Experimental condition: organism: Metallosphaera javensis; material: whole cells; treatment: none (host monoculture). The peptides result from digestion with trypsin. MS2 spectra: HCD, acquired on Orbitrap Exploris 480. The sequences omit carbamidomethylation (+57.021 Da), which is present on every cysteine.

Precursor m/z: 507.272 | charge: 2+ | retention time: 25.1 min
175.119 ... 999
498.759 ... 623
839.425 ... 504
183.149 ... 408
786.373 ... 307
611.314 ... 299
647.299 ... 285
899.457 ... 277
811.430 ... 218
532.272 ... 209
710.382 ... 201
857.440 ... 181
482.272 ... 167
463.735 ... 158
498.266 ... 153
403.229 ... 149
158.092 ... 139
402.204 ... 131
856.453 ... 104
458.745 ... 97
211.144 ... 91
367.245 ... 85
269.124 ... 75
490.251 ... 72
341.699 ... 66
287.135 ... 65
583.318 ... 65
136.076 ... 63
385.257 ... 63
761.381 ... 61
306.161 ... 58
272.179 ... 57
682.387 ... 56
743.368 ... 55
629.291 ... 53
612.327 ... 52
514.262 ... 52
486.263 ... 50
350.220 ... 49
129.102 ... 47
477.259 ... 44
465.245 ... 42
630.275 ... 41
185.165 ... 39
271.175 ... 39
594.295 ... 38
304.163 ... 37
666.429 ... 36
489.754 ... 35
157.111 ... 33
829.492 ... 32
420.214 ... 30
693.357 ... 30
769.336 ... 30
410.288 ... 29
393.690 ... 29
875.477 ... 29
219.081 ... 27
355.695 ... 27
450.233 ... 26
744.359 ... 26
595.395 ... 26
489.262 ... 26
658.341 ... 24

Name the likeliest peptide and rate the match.
PIRDEVER, almost certain

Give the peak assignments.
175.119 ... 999 y1
498.759 ... 623 p-NH3 2+
839.425 ... 504 b7
183.149 ... 408 a2
786.373 ... 307 y6-NH3
611.314 ... 299 b5
647.299 ... 285 y5
899.457 ... 277 y7-NH3
811.430 ... 218 a7
532.272 ... 209 y4
710.382 ... 201 b6
857.440 ... 181 none
482.272 ... 167 b4
463.735 ... 158 none
498.266 ... 153 p-H2O 2+
403.229 ... 149 y3
158.092 ... 139 y1-NH3
402.204 ... 131 y6 2+
856.453 ... 104 none
458.745 ... 97 y7 2+
211.144 ... 91 b2
367.245 ... 85 b3
269.124 ... 75 none
490.251 ... 72 none
341.699 ... 66 none
287.135 ... 65 y2-NH3
583.318 ... 65 a5
136.076 ... 63 none
385.257 ... 63 none
761.381 ... 61 none
306.161 ... 58 b5 2+
272.179 ... 57 none
682.387 ... 56 a6
743.368 ... 55 none
629.291 ... 53 y5-H2O
612.327 ... 52 none
514.262 ... 52 y4-H2O
486.263 ... 50 none
350.220 ... 49 b3-NH3
129.102 ... 47 none
477.259 ... 44 none
465.245 ... 42 b4-NH3
630.275 ... 41 y5-NH3
185.165 ... 39 none
271.175 ... 39 none
594.295 ... 38 none
304.163 ... 37 y2
666.429 ... 36 none
489.754 ... 35 none
157.111 ... 33 none
829.492 ... 32 none
420.214 ... 30 b7 2+
693.357 ... 30 b6-NH3
769.336 ... 30 none
410.288 ... 29 none
393.690 ... 29 y6-NH3 2+
875.477 ... 29 none
219.081 ... 27 none
355.695 ... 27 b6 2+
450.233 ... 26 y7-NH3 2+
744.359 ... 26 none
595.395 ... 26 none
489.262 ... 26 none
658.341 ... 24 none